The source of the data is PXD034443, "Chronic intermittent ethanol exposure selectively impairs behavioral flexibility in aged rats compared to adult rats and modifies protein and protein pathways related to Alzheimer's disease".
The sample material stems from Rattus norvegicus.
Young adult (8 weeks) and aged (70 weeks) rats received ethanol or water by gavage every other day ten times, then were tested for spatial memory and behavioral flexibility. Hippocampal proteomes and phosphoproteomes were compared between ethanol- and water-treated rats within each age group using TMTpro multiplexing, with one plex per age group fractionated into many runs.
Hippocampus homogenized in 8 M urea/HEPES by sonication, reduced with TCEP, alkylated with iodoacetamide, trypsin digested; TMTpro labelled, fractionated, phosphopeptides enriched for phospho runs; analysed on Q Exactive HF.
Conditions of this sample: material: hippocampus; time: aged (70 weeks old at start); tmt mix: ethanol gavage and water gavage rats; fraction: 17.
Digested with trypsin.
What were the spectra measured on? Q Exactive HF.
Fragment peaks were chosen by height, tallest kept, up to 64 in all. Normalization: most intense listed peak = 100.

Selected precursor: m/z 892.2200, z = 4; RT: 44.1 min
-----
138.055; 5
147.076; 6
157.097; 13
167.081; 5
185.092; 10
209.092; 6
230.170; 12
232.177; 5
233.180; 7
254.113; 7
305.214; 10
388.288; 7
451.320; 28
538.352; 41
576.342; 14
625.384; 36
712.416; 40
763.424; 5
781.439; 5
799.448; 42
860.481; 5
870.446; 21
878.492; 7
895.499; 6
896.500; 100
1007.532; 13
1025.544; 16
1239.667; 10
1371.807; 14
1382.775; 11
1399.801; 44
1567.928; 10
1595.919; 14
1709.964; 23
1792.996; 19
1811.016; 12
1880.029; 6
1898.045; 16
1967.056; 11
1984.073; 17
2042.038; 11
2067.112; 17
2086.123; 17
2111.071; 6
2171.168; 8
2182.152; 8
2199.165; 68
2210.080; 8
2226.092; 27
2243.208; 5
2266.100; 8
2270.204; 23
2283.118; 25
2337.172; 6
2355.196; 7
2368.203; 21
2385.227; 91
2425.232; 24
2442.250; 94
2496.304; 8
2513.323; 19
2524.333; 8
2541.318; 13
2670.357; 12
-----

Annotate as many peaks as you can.
* 451.32 = y1
* 538.35 = y2
* 625.38 = y3
* 712.42 = y4
* 799.45 = y5
* 896.50 = y6
* 1025.54 = y7
* 576.34 = b2
* 870.45 = b4
* 1399.80 = b6
* 1595.92 = b8
* 1709.96 = b9
* 1811.02 = b10
* 1898.05 = b11
* 2086.12 = b13
* 2385.23 = b16
* 2442.25 = b17
* 2541.32 = b18
* 2670.36 = b19
* 781.44 = y5-H2O
* 878.49 = y6-H2O
* 1007.53 = y7-H2O
* 1382.78 = b6-NH3
* 1793.00 = b10-H2O
* 1880.03 = b11-H2O
* 1967.06 = b12-H2O
* 2182.15 = b14-H2O
* 2368.20 = b16-NH3
* 2425.23 = b17-NH3
* 1371.81 = a6
* 1567.93 = a8
* 157.10 = internal GV
* 167.08 = internal PS-H2O
* 185.09 = internal PS
* 305.21 = intact tag

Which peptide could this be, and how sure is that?
[TMTpro]-RDYMPK[TMTpro]PVNTSSTNANGVEPSSSSK[TMTpro] (confidence 99%)

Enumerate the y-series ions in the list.
y1, y2, y3, y4, y5, y6 and y7.

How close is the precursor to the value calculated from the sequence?
The error is -4.3 ppm, given a calculated m/z of 892.2239.

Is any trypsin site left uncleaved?
The sequence shows 1: after R1.

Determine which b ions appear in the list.
b2, b4, b6, b8, b9, b10, b11, b13, b16, b17, b18 and b19.